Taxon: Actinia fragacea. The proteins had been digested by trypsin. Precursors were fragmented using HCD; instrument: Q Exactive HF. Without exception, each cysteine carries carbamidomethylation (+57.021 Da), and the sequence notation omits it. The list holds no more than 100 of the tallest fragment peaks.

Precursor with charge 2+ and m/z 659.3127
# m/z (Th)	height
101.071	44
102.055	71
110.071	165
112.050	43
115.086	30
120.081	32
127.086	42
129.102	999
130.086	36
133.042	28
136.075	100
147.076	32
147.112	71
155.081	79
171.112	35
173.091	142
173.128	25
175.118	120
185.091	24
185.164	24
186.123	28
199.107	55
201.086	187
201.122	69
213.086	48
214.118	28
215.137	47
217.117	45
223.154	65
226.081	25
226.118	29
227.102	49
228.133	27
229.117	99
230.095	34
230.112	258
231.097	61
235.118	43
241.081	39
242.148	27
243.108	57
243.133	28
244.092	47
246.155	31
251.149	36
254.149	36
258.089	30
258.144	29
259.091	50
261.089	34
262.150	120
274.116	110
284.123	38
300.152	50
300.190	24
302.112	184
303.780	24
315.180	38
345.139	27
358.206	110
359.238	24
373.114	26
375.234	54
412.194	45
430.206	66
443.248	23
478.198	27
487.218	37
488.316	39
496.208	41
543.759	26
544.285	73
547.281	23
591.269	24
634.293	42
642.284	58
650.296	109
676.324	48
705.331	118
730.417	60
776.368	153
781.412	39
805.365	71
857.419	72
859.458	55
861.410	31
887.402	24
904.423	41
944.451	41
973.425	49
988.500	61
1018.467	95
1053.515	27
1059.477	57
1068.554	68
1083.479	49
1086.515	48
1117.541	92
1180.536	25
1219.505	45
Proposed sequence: EAVNQAACDLAR
How sure: 99%
Modified residues: only the fixed ones; Chemical formula: C52H88N18O20S; Monoisotopic mass: 1316.6143 Da; Precursor error: -2.6 ppm; Intensity explained: 19%; Bond coverage: 9 of 11; Protein: Betaine--homocysteine S-methyltransferase 1-like isoform X1 (LOC116297504, A0A6P8I1E8); Measured neutral mass: 1316.611 Da
Identified fragments:
- imm Q, 101.071
- a1, 102.055
- imm C(cam), 133.042
- a2, 173.091
- y1, 175.118
- b2, 201.086
- y2, 246.155
- b3, 300.152
- y3, 359.238
- y5, 634.293
- y6, 705.331
- y7, 776.368
- y8-NH3, 887.402
- y8, 904.423
- y9, 1018.467
- y10, 1117.541